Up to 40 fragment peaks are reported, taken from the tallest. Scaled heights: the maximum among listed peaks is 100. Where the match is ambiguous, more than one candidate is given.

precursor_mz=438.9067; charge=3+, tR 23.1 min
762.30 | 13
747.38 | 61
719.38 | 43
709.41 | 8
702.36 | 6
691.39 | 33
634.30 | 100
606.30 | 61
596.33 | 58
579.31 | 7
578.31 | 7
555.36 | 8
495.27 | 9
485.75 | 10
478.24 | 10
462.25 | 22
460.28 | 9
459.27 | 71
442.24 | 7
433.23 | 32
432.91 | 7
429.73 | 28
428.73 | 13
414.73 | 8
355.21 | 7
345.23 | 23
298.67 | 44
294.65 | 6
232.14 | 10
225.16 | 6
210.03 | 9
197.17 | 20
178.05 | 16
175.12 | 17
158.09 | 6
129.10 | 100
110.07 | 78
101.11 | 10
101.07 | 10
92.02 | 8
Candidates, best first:
1) RFSSQIHNLGR | 99%
Theoretical neutral mass: 1313.6953 Da; Precursor error: +2.3 ppm; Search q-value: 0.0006; Observed mass: 1313.698 Da; Cleavage: one end was not made by the enzyme
Assigned peaks:
110.07 → imm. H
459.27 → y4+
606.30 → b5+
596.33 → y5+
298.67 → y5++
719.38 → b6+
691.39 → a6+
433.23 → precursor-NH3+++
345.23 → y3+
175.12 → y1+
428.73 → b7++
485.75 → b8++
478.24 → b4+
232.14 → y2+
101.07 → imm. Q
709.41 → y6+
432.91 → precursor-H2O+++
442.24 → y4-NH3+
579.31 → y5-NH3+
355.21 → y6++
294.65 → b5-H2O++
702.36 → b6-NH3+
158.09 → y1-NH3+

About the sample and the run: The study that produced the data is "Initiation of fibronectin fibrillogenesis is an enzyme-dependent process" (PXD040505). The specimen is from Homo sapiens. The digesting enzyme was trypsin. Tandem mass spectra were obtained by HCD.